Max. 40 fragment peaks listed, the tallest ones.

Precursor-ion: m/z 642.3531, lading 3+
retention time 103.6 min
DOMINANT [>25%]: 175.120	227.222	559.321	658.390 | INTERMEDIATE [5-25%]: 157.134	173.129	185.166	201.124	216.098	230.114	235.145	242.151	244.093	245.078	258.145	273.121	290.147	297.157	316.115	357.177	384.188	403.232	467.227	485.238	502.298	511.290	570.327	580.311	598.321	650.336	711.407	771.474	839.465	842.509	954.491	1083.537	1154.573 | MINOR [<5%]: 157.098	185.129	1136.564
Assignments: y1 = 175.120; y2 = 290.147; y3 = 403.232; y4 = 502.298; y5 = 559.321; y6 = 658.390; y7 = 771.474; y8 = 842.509; b4 = 384.188; b5 = 485.238; b6 = 598.321; b7 = 711.407; b8 = 839.465; b9 = 954.491; b10 = 1083.537; b11 = 1154.573; y2-17 = 273.121; b5-18 = 467.227; b6-18 = 580.311; b11-18 = 1136.564; a2 = 157.098; a6 = 570.327; internal AI-28 = 157.134; internal AI = 185.129; internal QD-28 = 216.098; internal QT = 230.114; internal LQ = 242.151; internal QD = 244.093; internal DQ(+0.98) = 245.078; internal PAQ = 297.157; internal DQ(+0.98)A = 316.115; internal LQD = 357.177; internal PAQTI = 511.290
Peptide matches:
* SPAQTILQDQ(+0.98)AIVGVIDR 0.90
* SPAQTILQDQAIVGVIDR with an M+1 precursor 0.05
A deamidated peptide is hard to tell from a heavier isotope of the unmodified one.
Mods: deamidation on Q10
Theoretical neutral mass: 1924.0266 Da
Matched intensity: 86%
Cleavages seen: 14 of 17
Organism: Danio rerio

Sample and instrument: Sample: Danio rerio. Peptides were produced with trypsin as the protease. Dissociation method: HCD.